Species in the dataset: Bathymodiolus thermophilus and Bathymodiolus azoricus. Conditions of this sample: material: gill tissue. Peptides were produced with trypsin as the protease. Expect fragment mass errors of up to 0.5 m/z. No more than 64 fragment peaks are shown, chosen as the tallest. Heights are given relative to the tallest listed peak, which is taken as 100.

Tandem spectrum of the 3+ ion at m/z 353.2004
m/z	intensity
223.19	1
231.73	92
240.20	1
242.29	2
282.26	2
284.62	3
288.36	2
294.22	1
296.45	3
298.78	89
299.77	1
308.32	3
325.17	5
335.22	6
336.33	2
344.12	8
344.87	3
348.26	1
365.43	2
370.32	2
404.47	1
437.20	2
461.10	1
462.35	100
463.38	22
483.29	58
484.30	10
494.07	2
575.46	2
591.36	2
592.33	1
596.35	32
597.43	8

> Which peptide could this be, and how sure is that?
HTMLLPAFK (secure)

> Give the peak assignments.
462.35 y4
231.73 y4++
298.78 b5++
483.29 b4
596.35 b5
463.38 y4 iso1
484.30 b4 iso1
597.43 b5 iso1
242.29 b4++
365.43 y3
370.32 b3
575.46 y5

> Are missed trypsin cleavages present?
No.

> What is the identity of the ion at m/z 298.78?
You are looking at b5++ at m/z 298.78, which corresponds to the first 5 residues (HTMLL), charge 2+.

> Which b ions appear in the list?
b3, b4 and b5.

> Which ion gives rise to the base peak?
The peak at m/z 462.35 is assigned to y4, which represents the last 4 residues (PAFK), charge 1+.